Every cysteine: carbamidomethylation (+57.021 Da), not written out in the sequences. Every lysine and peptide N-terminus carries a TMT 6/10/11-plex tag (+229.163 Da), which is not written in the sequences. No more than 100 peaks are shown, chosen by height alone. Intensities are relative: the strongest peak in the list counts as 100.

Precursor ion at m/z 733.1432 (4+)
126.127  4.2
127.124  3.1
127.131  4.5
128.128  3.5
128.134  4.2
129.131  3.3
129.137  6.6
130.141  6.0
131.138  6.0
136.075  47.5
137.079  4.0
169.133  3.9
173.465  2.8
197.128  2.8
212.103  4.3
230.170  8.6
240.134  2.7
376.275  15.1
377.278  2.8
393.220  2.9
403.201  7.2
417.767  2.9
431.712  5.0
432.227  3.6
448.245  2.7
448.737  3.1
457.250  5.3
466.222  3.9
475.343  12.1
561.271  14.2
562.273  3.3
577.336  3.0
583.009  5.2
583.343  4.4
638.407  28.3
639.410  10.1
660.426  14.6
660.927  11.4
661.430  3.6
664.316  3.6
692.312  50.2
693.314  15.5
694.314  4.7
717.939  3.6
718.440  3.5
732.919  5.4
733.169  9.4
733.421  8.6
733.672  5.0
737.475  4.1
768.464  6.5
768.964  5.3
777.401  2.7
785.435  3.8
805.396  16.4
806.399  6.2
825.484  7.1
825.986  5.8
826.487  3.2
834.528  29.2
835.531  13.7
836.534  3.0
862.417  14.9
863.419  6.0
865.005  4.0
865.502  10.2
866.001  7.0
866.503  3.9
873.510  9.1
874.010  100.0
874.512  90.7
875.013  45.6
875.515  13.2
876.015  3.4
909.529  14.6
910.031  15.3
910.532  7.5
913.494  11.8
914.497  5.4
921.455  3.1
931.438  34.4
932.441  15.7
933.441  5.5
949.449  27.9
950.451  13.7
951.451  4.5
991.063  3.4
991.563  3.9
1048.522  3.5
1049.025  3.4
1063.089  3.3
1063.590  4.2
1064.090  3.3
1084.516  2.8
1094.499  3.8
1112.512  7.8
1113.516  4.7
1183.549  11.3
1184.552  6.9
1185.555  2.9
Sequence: SDEMIGSYAPNTDKQPVYVK
Confidence: 99%
Monoisotopic mass: 2928.5511 Da
Share of listed intensity explained: 92%
Protein: Rho GDP-dissociation inhibitor-like protein (CTHT_0036910, G0S7N0)
Residues: 162-181
Precursor neutral mass: 2928.544 Da
Assignments:
- 126.127: reporter ion
- 127.124: reporter ion
- 127.131: reporter ion
- 128.128: reporter ion
- 128.134: reporter ion
- 129.131: reporter ion
- 129.137: reporter ion
- 130.141: reporter ion
- 131.138: reporter ion
- 136.075: Imm-Y
- 137.079: Imm-Y iso1
- 169.133: internal PV-CO
- 197.128: internal PV
- 212.103: internal PN
- 230.170: tag ion
- 376.275: y1
- 377.278: y1 iso1
- 417.767: y5²⁺
- 432.227: b2
- 475.343: y2
- 561.271: b3
- 562.273: b3 iso1
- 583.009: y11³⁺
- 583.343: y11³⁺ iso1
- 638.407: y3
- 639.410: y3 iso1
- 660.426: y7²⁺
- 660.927: y7²⁺ iso1
- 661.430: y7²⁺ iso2
- 664.316: a4
- 692.312: b4
- 693.314: b4 iso1
- 694.314: b4 iso2
- 717.939: y8²⁺
- 718.440: y8²⁺ iso1
- 737.475: y4
- 768.464: y9²⁺
- 768.964: y9²⁺ iso1
- 777.401: a5
- 785.435: internal PNTDK
- 805.396: b5
- 806.399: b5 iso1
- 825.484: y10²⁺
- 825.986: y10²⁺ iso1
- 826.487: y10²⁺ iso2
- 834.528: y5
- 835.531: y5 iso1
- 836.534: y5 iso2
- 862.417: b6
- 863.419: b6 iso1
- 865.005: y11-H2O²⁺
- 865.502: y11-NH3²⁺
- 866.001: y11-NH3²⁺ iso1
- 866.503: y11-NH3²⁺ iso2
- 874.010: y11²⁺
- 874.512: y11²⁺ iso1
- 875.013: y11²⁺ iso2
- 875.515: y11²⁺ iso3
- 909.529: y12²⁺
- 910.031: y12²⁺ iso1
- 910.532: y12²⁺ iso2
- 913.494: internal PNTDKQ
- 914.497: internal PNTDKQ iso1
- 921.455: a7
- 931.438: b7-H2O
- 932.441: b7-H2O iso1
- 933.441: b7-H2O iso2
- 949.449: b7
- 950.451: b7 iso1
- 951.451: b7 iso2
- 991.063: y13²⁺
- 991.563: y13²⁺ iso1
- 1048.522: b15²⁺
- 1049.025: b15²⁺ iso1
- 1063.089: y15²⁺
- 1063.590: y15²⁺ iso1
- 1064.090: y15²⁺ iso2
- 1084.516: a8
- 1094.499: b8-H2O
- 1112.512: b8
- 1113.516: b8 iso1
- 1183.549: b9
- 1184.552: b9 iso1
- 1185.555: b9 iso2

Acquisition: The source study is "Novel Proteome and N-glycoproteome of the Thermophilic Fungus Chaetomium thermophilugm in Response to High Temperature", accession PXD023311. The sample material stems from Thermochaetoides thermophila. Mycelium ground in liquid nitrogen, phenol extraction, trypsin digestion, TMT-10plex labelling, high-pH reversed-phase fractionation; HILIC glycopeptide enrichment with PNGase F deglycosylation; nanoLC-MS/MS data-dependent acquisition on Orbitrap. Recorded for this sample: strain: CGMCC 3.17990; material: mycelium; medium: CCM medium; time: 3 days growth; temperature: 30, 50 and 55 °C mixed in one TMT set; fraction: 3. Proteins were digested with trypsin. Note that the data were acquired on Q Exactive Plus with HCD fragmentation.